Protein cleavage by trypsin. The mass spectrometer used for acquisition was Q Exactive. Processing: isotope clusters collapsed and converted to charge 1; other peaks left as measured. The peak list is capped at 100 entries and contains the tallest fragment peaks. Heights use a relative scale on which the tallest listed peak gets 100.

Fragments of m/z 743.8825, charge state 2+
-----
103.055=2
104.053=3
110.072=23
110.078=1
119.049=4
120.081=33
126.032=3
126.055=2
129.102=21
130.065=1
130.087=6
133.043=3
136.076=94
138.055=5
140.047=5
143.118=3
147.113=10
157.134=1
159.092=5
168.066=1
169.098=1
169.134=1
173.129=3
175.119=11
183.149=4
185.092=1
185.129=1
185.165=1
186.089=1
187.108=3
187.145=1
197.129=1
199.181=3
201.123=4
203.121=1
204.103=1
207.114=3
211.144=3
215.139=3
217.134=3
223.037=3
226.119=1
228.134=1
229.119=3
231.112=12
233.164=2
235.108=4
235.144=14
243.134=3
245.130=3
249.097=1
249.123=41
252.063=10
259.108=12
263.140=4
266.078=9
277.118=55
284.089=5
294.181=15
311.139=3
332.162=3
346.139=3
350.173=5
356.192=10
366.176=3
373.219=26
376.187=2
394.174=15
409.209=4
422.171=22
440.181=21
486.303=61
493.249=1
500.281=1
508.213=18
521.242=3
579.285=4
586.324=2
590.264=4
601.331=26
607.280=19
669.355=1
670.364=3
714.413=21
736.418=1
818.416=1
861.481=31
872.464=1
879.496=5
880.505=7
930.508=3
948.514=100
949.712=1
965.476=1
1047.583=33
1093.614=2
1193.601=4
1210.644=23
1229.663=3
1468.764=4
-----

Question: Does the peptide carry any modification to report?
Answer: No, none.

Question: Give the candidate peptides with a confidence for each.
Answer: EFYVSFIDLPTR
Estimated probability: 0.99

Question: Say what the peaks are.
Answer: [(175.119, "y1 +R"), (373.219, "y3 +PT"), (486.303, "y4 +L"), (601.331, "y5 +D"), (714.413, "y6 +I"), (861.481, "y7 +F"), (948.514, "y8 +S"), (1047.583, "y9 +V"), (1210.644, "y10 +Y"), (277.118, "b2 +EF"), (440.181, "b3 +Y"), (356.192, "y3-17"), (930.508, "y8-18"), (259.108, "b2-18"), (422.171, "b3-18"), (521.242, "b4-18"), (249.123, "a2"), (169.098, "internal VS-18"), (183.149, "internal LP-28"), (187.108, "internal VS"), (201.123, "internal ID-28"), (207.114, "internal SF-28"), (211.144, "internal LP"), (229.119, "internal ID"), (235.108, "internal SF"), (235.144, "internal YV-28"), (263.140, "internal YV"), (311.139, "internal FY"), (332.162, "internal YVS-18"), (350.173, "internal YVS"), (376.187, "internal FID"), (120.081, "immonium F"), (136.076, "immonium Y")]